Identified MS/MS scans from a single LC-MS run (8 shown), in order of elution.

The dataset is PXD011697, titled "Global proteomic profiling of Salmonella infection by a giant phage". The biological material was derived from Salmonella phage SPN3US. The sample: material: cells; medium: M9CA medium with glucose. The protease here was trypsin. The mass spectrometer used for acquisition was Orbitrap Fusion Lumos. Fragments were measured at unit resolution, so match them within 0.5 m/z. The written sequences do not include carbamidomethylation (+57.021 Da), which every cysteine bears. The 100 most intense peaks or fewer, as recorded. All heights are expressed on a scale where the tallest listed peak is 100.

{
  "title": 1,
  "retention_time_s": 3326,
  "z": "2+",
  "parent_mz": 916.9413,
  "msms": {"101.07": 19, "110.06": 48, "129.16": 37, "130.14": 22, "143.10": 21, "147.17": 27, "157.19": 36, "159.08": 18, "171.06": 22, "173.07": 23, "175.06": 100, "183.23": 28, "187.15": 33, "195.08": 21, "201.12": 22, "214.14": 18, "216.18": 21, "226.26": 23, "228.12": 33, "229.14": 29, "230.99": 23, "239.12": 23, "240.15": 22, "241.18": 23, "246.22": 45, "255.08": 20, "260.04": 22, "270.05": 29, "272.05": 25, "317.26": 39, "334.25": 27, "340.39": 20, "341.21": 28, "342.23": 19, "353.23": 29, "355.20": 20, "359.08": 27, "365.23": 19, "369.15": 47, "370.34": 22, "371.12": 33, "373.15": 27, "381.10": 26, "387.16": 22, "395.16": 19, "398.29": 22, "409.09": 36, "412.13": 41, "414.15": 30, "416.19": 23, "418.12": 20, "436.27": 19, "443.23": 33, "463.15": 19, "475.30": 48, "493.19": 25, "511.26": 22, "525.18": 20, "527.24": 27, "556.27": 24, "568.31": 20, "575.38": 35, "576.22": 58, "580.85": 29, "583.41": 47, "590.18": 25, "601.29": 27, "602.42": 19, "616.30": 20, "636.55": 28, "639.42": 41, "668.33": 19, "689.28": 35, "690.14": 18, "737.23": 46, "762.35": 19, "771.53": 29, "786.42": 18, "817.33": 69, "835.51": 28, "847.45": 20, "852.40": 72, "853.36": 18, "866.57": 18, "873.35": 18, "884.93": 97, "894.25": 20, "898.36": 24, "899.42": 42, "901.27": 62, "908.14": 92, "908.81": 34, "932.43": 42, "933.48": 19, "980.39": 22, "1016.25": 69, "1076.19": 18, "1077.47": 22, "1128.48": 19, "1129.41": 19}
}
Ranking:
1) RQLEVCDDICQQIR, 99%
Chemical formula: C73H125N25O26S2; Observed mass: 1831.868 Da; Residues the ladder does not order: R1-L3, V5-C6, I9-Q11, Q12-I13
Ion assignments: 175.06 is y1, 908.14 is prec-H2O²⁺, 1016.25 is b8, 817.33 is y6, 901.27 is b7, 932.43 is y7, 129.16 is a1, 270.05 is y2-H2O, 527.24 is b4, 381.10 is b3-NH3, 416.19 is y3, 398.29 is b3, 933.48 is y7 13C, 786.42 is b6

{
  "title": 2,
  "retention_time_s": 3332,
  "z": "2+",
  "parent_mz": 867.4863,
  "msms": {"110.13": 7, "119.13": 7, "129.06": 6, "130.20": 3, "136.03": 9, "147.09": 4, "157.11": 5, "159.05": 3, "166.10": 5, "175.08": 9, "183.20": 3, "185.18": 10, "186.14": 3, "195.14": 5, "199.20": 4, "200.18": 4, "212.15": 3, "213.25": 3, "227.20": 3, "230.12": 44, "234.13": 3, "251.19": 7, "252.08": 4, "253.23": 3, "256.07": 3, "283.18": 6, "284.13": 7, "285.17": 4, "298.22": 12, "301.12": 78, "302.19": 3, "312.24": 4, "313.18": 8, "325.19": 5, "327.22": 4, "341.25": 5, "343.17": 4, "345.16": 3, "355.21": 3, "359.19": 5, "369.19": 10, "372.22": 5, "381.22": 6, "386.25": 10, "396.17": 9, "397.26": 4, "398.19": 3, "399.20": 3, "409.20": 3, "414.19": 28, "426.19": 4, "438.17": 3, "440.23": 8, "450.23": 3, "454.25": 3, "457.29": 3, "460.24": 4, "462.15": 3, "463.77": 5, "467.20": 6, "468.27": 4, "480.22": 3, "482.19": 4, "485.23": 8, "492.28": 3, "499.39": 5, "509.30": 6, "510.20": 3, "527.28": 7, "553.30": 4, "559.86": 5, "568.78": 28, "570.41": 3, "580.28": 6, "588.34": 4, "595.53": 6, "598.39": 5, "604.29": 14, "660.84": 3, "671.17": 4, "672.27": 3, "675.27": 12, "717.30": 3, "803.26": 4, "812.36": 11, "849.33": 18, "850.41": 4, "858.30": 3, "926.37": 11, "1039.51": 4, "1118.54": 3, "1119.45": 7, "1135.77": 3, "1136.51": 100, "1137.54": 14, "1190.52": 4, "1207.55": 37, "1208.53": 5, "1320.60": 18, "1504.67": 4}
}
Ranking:
1) TQALLAPLNHSQTALR, 99%
Chemical formula: C75H128N24O23; Observed mass: 1732.958 Da; Residues the ladder does not order: T1-Q2, A14-L15
Ion assignments: 1136.51 is y10, 301.12 is b3, 230.12 is b2, 1207.55 is y11, 568.78 is y10²⁺, 414.19 is b4, 1320.60 is y12, 604.29 is y11²⁺, 1137.54 is y10 13C, 675.27 is y6, 926.37 is y8, 812.36 is y7, 386.25 is a4, 175.08 is y1, 396.17 is b4-H2O, 110.13 is H immonium, 527.28 is b5, 284.13 is b3-NH3, 509.30 is b5-H2O, 580.28 is b6-H2O, 598.39 is b6, 1208.53 is y11 13C, 359.19 is y3, 157.11 is y1-H2O, 1039.51 is y9, 460.24 is y4, 588.34 is y5, 1190.52 is y11-NH3, 717.30 is y13²⁺

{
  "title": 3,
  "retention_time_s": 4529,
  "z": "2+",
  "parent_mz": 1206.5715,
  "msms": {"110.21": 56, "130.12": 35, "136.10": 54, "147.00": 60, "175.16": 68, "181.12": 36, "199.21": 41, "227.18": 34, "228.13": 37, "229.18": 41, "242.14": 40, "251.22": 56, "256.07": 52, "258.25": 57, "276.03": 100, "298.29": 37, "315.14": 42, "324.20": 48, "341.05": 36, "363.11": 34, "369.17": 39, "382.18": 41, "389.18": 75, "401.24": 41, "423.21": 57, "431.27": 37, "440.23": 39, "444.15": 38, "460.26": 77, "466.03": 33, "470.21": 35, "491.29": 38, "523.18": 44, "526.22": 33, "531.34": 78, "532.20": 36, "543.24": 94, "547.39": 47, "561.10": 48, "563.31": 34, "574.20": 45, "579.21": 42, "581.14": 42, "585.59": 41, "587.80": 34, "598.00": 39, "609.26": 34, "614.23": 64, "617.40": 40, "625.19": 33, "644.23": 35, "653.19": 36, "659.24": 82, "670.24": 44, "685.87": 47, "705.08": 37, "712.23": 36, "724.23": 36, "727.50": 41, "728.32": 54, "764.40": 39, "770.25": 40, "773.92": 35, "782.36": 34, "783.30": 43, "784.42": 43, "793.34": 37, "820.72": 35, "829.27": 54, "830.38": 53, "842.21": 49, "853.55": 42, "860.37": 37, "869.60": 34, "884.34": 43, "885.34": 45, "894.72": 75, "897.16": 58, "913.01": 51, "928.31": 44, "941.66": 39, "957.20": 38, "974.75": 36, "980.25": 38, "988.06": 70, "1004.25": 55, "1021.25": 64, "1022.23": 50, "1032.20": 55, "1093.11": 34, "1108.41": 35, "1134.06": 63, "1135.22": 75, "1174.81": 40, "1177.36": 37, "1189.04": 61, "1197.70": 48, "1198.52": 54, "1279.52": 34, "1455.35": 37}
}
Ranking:
1) YCDSVVCHITGYQGIQAALEK, 99%
Chemical formula: C104H162N28O34S2; Observed mass: 2411.128 Da; Residues the ladder does not order: Y1-V5, I9-Q13, G14-I15
Ion assignments: 276.03 is y2, 659.24 is y6, 531.34 is y5, 460.26 is y4, 389.18 is y3, 1021.25 is b8, 147.00 is y1, 829.27 is y8, 1022.23 is b8 13C, 1197.70 is prec-H2O²⁺, 884.34 is b7, 532.20 is y5 13C, 724.23 is b6, 625.19 is b5

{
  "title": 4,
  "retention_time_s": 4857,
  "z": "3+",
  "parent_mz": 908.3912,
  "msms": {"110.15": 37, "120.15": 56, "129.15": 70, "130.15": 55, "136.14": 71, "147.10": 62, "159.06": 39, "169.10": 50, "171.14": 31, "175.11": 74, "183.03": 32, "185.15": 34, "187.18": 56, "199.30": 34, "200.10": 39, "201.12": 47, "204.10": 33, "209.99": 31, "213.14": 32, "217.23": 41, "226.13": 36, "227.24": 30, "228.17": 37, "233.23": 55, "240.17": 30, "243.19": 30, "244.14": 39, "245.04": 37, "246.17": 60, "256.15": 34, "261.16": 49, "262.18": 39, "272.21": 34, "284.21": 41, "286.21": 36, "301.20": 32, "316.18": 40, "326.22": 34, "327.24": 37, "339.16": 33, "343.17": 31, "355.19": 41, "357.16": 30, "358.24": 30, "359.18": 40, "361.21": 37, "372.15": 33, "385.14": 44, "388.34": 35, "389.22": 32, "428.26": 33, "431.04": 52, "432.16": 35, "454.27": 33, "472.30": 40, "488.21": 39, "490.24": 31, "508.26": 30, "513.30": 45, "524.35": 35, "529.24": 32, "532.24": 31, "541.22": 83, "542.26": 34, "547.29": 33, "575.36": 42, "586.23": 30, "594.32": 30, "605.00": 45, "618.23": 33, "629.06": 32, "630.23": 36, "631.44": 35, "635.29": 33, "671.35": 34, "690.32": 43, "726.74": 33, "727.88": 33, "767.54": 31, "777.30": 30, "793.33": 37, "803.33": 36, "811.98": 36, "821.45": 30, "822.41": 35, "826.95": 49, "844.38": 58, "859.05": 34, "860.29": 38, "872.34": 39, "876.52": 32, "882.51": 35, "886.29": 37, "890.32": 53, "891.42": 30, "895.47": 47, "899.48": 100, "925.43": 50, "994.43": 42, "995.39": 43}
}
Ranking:
1) WPSGIPWTLM[Oxidation]CGEDGCNQQEDVK, 90%
Chemical formula: C115H171N31O40S3; Observed mass: 2722.152 Da; Residues the ladder does not order: W1-P2, S3-G4, P6-T8, L9-C16, N17-Q18
Ion assignments: 541.22 is b5, 147.10 is y1, 246.17 is y2, 925.43 is b8, 284.21 is b2, 159.06 is W immonium, 860.29 is y7, 361.21 is y3, 256.15 is a2, 542.26 is b5 13C, 618.23 is y5, 428.26 is b4, 490.24 is y4, 343.17 is a3

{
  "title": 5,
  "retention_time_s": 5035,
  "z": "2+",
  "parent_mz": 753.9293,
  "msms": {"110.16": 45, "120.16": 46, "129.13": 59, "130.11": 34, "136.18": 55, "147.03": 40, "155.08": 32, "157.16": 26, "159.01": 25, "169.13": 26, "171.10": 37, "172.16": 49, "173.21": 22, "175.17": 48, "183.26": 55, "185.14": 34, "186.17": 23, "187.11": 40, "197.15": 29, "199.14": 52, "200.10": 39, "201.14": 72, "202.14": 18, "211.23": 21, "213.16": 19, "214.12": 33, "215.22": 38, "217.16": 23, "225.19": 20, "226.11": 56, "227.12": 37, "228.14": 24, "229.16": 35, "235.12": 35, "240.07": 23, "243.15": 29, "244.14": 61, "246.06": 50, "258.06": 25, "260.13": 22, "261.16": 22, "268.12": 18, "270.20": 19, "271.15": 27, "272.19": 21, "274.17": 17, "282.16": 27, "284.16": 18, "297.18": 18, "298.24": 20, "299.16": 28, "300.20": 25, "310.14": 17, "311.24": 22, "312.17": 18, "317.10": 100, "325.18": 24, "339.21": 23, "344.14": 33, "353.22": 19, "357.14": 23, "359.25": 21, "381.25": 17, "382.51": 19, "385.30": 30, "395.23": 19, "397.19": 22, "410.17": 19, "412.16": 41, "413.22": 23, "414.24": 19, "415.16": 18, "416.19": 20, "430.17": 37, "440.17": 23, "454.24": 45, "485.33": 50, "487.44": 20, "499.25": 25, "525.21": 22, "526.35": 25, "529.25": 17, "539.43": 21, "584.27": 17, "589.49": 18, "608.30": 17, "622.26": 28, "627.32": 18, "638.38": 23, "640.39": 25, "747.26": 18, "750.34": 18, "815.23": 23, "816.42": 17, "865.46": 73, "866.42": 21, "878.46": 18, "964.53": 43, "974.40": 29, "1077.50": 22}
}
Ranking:
1) MNALIVPQWPLPK, 99%
Chemical formula: C72H115N17O16S; Observed mass: 1505.844 Da; Residues the ladder does not order: M1-N2, P7-Q8
Ion assignments: 317.10 is b3, 865.46 is y7, 244.14 is y2, 129.13 is y1-H2O, 226.11 is y2-H2O, 246.06 is b2, 454.24 is y4, 964.53 is y8, 412.16 is b4-H2O, 147.03 is y1, 430.17 is b4, 299.16 is b3-H2O, 640.39 is y5, 159.01 is W immonium, 357.14 is y3, 339.21 is y3-H2O, 1077.50 is y9, 525.21 is b5-H2O, 866.42 is y7 13C, 539.43 is y9²⁺

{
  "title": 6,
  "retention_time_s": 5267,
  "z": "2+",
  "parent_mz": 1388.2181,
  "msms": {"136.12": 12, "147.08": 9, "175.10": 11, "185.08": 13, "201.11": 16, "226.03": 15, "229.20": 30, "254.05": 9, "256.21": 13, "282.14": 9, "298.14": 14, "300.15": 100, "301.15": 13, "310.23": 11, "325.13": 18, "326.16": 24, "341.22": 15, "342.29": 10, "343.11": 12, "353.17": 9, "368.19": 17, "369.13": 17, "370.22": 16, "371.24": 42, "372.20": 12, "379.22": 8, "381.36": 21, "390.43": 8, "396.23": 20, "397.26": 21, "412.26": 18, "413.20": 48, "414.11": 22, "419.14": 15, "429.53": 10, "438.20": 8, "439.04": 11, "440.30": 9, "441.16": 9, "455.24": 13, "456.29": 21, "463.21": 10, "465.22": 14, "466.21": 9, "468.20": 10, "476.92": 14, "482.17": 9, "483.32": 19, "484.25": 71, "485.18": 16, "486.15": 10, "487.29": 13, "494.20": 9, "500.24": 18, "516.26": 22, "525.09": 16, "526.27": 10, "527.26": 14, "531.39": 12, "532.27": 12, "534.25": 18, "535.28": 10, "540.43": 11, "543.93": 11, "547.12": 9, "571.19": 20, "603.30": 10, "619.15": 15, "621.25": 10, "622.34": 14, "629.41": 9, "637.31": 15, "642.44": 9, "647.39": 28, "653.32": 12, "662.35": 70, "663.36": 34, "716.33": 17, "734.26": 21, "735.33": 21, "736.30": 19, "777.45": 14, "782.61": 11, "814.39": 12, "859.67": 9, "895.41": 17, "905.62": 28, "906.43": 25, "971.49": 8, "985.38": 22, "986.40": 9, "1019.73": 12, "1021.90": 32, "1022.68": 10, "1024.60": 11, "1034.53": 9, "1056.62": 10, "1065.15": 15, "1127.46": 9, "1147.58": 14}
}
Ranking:
1) DLALAYSPGVAAPCLEIEKDPLAAYK, 99%
Chemical formula: C126H199N29O39S; Observed mass: 2774.422 Da; Residues the ladder does not order: D1-L2, P8-E16, P21-A23
Ion assignments: 300.15 is b3, 484.25 is b5, 662.35 is y6, 413.20 is b4, 663.36 is y6 13C, 1021.90 is y19²⁺, 229.20 is b2, 647.39 is b6, 905.62 is y8, 456.29 is a5, 381.36 is y3, 734.26 is b7, 716.33 is b7-H2O, 201.11 is a2, 485.18 is b5 13C, 1147.58 is y10, 777.45 is y7, 136.12 is Y immonium, 310.23 is y2, 147.08 is y1, 282.14 is b3-H2O, 629.41 is b6-H2O, 1034.53 is y9

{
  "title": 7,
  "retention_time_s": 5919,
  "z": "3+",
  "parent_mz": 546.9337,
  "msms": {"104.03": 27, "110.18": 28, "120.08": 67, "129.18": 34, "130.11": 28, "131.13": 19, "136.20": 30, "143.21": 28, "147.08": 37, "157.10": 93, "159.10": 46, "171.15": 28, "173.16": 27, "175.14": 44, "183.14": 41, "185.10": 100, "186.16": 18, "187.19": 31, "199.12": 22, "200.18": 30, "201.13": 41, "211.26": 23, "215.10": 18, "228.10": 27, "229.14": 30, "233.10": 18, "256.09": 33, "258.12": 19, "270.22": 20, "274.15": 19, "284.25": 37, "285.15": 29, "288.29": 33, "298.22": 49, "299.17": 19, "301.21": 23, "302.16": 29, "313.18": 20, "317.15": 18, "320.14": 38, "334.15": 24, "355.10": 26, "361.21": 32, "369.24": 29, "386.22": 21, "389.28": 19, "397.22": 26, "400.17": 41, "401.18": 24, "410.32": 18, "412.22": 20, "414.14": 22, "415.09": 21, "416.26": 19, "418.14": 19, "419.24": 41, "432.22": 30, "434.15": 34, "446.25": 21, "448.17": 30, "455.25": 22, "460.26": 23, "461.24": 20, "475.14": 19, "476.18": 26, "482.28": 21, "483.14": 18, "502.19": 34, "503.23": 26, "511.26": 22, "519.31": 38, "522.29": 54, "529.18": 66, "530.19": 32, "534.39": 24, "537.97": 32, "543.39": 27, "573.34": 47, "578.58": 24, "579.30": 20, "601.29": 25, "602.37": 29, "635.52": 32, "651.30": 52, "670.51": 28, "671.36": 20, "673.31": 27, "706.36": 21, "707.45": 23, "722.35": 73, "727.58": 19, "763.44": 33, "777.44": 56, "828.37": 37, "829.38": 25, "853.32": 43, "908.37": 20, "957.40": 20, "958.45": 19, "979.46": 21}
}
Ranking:
1) LDADWEAHVNAELR, 99%
Chemical formula: C71H107N21O24; Observed mass: 1637.779 Da; Residues the ladder does not order: D4-W5, A7-V9, N10-E12
Ion assignments: 157.10 is y1-H2O, 159.10 is W immonium, 175.14 is y1, 201.13 is a2, 519.31 is b9²⁺, 288.29 is y2, 763.44 is y13²⁺, 229.14 is b2, 602.37 is y5, 110.18 is H immonium, 670.51 is y11²⁺, 397.22 is b4-H2O, 601.29 is b5, 455.25 is y8²⁺, 270.22 is y2-H2O

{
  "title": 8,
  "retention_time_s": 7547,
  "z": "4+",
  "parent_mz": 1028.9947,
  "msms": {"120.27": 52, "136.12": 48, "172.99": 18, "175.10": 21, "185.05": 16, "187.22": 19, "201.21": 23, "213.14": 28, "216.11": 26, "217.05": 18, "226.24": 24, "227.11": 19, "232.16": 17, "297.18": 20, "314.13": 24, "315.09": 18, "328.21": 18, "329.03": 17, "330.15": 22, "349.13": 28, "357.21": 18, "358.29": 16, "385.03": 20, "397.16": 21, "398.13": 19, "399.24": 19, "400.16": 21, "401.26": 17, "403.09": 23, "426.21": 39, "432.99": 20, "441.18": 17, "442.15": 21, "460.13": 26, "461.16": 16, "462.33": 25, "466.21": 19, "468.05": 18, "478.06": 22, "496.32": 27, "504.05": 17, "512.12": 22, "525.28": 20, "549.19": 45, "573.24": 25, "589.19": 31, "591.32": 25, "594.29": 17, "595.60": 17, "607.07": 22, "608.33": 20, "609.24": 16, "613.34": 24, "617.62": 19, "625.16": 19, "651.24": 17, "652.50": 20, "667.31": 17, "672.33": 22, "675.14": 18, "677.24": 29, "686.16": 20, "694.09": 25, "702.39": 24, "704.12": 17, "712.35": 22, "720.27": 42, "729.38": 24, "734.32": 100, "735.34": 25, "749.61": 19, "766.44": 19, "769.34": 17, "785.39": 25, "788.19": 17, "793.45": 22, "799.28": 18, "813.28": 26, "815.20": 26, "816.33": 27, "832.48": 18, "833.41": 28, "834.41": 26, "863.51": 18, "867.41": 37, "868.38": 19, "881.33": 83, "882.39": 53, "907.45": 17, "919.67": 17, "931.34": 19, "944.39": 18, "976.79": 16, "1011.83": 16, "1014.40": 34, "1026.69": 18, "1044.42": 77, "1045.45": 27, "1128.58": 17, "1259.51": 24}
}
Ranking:
1) ESGFGELIPQAEVM[Oxidation]IFDEAHQLPDIASQYFGQSLSSR, 90%
Chemical formula: C182H274N46O61S; Observed mass: 4111.950 Da; Residues the ladder does not order: E1-G5, P9-A26, S27-Q28, S35-R37
Ion assignments: 734.32 is y7, 881.33 is y8, 1044.42 is y9, 882.39 is y8 13C, 136.12 is Y immonium, 549.19 is y5, 720.27 is b7, 589.19 is b6-H2O, 677.24 is y6, 833.41 is b8, 349.13 is y3, 1045.45 is y9 13C, 460.13 is b5-H2O, 735.34 is y7 13C, 462.33 is y4, 1259.51 is y11, 403.09 is b4-H2O, 478.06 is b5, 607.07 is b6, 175.10 is y1 or y3²⁺